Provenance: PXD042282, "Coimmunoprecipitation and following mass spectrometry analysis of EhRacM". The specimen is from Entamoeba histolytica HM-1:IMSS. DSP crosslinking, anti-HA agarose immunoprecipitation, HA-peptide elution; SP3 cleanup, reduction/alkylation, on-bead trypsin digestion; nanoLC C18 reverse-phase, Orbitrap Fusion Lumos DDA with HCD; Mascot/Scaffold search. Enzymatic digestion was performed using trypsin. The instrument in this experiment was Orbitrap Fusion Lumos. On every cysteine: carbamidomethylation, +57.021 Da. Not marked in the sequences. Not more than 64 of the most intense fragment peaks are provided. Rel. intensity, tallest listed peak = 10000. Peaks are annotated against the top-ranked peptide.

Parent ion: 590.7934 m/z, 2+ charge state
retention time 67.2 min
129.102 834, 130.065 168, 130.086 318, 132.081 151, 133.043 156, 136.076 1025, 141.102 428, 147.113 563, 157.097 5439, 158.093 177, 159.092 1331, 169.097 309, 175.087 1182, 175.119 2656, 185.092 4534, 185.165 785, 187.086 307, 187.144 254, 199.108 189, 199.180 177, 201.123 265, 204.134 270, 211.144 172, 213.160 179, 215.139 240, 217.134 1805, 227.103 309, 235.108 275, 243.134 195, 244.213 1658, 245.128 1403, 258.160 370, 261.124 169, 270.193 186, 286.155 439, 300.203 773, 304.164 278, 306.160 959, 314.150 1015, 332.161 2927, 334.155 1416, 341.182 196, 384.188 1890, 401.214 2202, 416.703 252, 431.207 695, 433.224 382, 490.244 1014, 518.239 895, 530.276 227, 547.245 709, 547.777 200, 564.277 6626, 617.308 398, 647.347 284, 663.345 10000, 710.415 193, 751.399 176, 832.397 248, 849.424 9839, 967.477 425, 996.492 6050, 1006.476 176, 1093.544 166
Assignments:
175.119: y1 +R
304.164: y2 +E
401.214: y3 +P
564.277: y4 +Y
663.345: y5 +V
849.424: y6 +W
996.492: y7 +F
1093.544: y8 +P
185.092: b2 +SP
332.161: b3 +F
518.239: b4 +W
617.308: b5 +V
158.093: y1-NH3
384.188: y3-NH3
832.397: y6-NH3
416.703: y6-NH3++
314.150: b3-H2O
157.097: a2
490.244: a4
199.108: PE-CO internal
217.134: PF-CO internal
227.103: PE internal
245.128: PF internal
258.160: WV-CO internal
261.124: YP internal
286.155: WV internal
306.160: FW-CO internal
334.155: FW internal
431.207: PFW internal
433.224: FWV internal
530.276: PFWV internal
136.076: immonium Y
159.092: immonium W
First choice: SPFWVYPER, confident
PTMs: none
Chemical formula: C58H77N13O14
Calculated monoisotopic mass: 1179.5713 Da
Error: +0.8 ppm
Explained intensity: 85%
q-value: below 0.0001
Measured neutral mass: 1179.572 Da